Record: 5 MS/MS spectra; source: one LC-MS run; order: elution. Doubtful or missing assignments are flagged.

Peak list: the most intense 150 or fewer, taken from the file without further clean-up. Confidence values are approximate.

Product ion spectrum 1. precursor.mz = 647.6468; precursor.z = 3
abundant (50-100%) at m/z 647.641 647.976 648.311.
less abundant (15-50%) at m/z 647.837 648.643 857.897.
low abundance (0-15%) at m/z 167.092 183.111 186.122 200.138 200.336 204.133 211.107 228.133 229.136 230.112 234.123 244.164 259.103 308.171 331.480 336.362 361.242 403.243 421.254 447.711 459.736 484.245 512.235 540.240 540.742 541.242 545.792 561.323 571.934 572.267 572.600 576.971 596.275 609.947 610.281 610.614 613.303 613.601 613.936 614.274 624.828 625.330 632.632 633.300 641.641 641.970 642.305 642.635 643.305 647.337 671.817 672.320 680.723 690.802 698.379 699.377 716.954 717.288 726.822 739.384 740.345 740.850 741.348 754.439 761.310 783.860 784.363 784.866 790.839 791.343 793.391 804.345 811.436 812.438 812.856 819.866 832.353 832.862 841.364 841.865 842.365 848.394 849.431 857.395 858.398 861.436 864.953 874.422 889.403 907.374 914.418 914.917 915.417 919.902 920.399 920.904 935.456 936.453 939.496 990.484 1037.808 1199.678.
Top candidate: LNFSHGTH(+57.02)EYHAETIK
P(correct): 60%
Alternative assignments: LNFSHGTHE(+57.02)YHAETIK (prob. 5%); LNFSH(+57.02)GTHEYHAETIK (prob. 5%); other (prob. 30%)
Annotated peaks (top candidate): a2 = 200.138 | b2-NH3 = 211.107 | b2 = 228.133 | b2 M+1 = 229.136 | y3 = 361.242 | b9++ = 540.742 | b9++ M+1 = 541.242 | y5 = 561.323 | y14+++ = 571.934 | y14+++ M+1 = 572.267 | y14+++ M+2 = 572.600 | y15+++ = 609.947 | y15+++ M+1 = 610.281 | y15+++ M+2 = 610.614 | precursor-H2O+++ = 641.641 | precursor-NH3+++ = 641.970 | precursor-NH3+++ M+1 = 642.305 | precursor-NH3+++ M+2 = 642.635 | precursor+++ = 647.641 | precursor+++ M+1 = 647.976 | precursor+++ M+2 = 648.311 | precursor+++ M+3 = 648.643 | y11++ = 671.817 | y11++ M+1 = 672.320 | b11++ = 690.802 | y6 = 698.379 | y6 M+1 = 699.377 | y12++ = 740.345 | y12++ M+1 = 740.850 | y12++ M+2 = 741.348 | y13++ = 783.860 | y13++ M+1 = 784.363 | y13++ M+2 = 784.866 | b13++ = 790.839 | b13++ M+1 = 791.343 | b14-H2O++ = 832.353 | b14-H2O++ M+1 = 832.862 | b14++ = 841.364 | b14++ M+1 = 841.865 | b14++ M+2 = 842.365 | y14-H2O++ = 848.394 | y14++ = 857.395 | y14++ M+1 = 857.897 | y14++ M+2 = 858.398 | y7 = 861.436 | y15++ = 914.418 | y15++ M+1 = 914.917 | y15++ M+2 = 915.417 | y8 = 990.484

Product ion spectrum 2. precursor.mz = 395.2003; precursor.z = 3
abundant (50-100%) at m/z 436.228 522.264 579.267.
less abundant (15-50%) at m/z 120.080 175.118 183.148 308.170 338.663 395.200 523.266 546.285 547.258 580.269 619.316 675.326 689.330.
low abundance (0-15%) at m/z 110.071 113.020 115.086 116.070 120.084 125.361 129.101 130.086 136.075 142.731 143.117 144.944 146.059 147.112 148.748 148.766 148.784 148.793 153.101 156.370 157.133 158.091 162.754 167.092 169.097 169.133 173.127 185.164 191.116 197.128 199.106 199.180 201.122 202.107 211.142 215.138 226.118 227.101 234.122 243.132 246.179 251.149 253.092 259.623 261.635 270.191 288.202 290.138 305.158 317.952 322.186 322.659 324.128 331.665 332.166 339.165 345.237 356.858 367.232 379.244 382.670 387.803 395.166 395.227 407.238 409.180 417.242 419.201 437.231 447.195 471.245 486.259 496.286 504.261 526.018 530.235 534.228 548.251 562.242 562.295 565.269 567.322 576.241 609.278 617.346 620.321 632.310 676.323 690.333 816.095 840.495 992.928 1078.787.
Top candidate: (+57.02)-LHVDPENFR
P(correct): 65%
Alternative assignments: LH(+57.02)VDPENFR (prob. 10%); other (prob. 25%)
Annotated peaks (top candidate): immonium H = 110.071 | immonium F = 120.080 | a1 = 143.117 | y1-NH3 = 158.091 | y1 = 175.118 | b4++ = 261.635 | y2-NH3 = 305.158 | b2 = 308.170 | y2 = 322.186 | y5-H2O++ = 322.659 | y5++ = 331.665 | a3 = 379.244 | precursor+++ = 395.200 | b3 = 407.238 | y3-NH3 = 419.201 | y3 = 436.228 | y3 M+1 = 437.231 | b4 = 522.264 | b4 M+1 = 523.266 | y4-H2O = 547.258 | y4 = 565.269 | b5 = 619.316 | b5 M+1 = 620.321

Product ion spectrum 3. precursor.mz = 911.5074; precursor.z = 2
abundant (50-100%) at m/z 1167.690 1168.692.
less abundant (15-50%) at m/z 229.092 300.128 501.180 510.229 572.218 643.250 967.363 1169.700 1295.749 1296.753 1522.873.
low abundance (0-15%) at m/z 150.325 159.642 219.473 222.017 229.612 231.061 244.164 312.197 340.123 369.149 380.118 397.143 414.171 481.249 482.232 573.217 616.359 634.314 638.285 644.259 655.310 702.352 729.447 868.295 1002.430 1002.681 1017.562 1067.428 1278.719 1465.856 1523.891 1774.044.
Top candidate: (+57.02)-GNAGGIQPDLLISLTAPK
P(correct): 50%
Alternative assignments: other (prob. 50%)
Annotated peaks: b2 = 229.092 | y2 = 244.164 | b3 = 300.128 | b4-NH3 = 340.123 | b5-NH3 = 397.143 | b5 = 414.171 | b6-NH3 = 510.229 | y6 = 616.359 | b7-NH3 = 638.285 | b7 = 655.310 | y7 = 729.447 | y11 = 1167.690 | y11 M+1 = 1168.692 | y11 M+2 = 1169.700 | y12-NH3 = 1278.719 | y12 = 1295.749 | y12 M+1 = 1296.753 | y14 = 1465.856 | y15 = 1522.873

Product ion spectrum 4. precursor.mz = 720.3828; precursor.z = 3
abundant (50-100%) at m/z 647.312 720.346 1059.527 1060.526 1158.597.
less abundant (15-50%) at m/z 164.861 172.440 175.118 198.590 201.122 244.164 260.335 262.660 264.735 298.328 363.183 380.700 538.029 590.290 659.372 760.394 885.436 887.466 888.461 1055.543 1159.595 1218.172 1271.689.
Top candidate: (+57.02)-FTANVGIQIVGDDLTVTNPK
P(correct): 40%
Alternative assignments: other (prob. 60%)
Annotated peaks: internal TV = 201.122 | y2 = 244.164 | b5 = 590.290 | b6 = 647.312 | y6 = 659.372 | b7 = 760.394 | y8 = 887.466 | b8 = 888.461 | y10 = 1059.527 | y10 M+1 = 1060.526 | y11 = 1158.597 | y11 M+1 = 1159.595 | y12 = 1271.689

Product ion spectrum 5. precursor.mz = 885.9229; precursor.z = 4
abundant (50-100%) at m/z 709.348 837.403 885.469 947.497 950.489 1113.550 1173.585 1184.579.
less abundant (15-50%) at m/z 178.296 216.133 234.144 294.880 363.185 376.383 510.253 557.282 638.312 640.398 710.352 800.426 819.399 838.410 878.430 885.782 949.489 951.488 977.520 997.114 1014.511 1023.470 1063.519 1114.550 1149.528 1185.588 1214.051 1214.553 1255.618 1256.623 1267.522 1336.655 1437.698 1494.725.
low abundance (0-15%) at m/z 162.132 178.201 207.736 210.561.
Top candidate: KSPLTIC(+57.02)FPEYTGPNTYEDAAAYIQAQFESK selected as M+1
P(correct): 99%
Formula: C160H235N37O52S
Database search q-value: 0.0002
Organism: Homo sapiens
Annotated peaks: b2 = 216.133 | y2 = 234.144 | y3 = 363.185 | y4 = 510.253 | y9++ = 557.282 | y5 = 638.312 | b6 = 640.398 | y6 = 709.348 | y6 M+1 = 710.352 | b7 = 800.426 | y7-H2O = 819.399 | y7 = 837.403 | y7 M+1 = 838.410 | b8 = 947.497 | y8 = 950.489 | y8 M+1 = 951.488 | y18++ = 1023.470 | y9 = 1113.550 | y9 M+1 = 1114.550 | b10 = 1173.585 | y10 = 1184.579 | y10 M+1 = 1185.588 | b22++ = 1214.051 | b22++ M+1 = 1214.553 | y11 = 1255.618 | y11 M+1 = 1256.623 | b11 = 1336.655 | b12 = 1437.698 | b13 = 1494.725

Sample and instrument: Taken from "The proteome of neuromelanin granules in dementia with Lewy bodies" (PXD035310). Sample species: Homo sapiens. Digestion: trypsin. Instrument used: Orbitrap Fusion Lumos. Fragmentation used: HCD.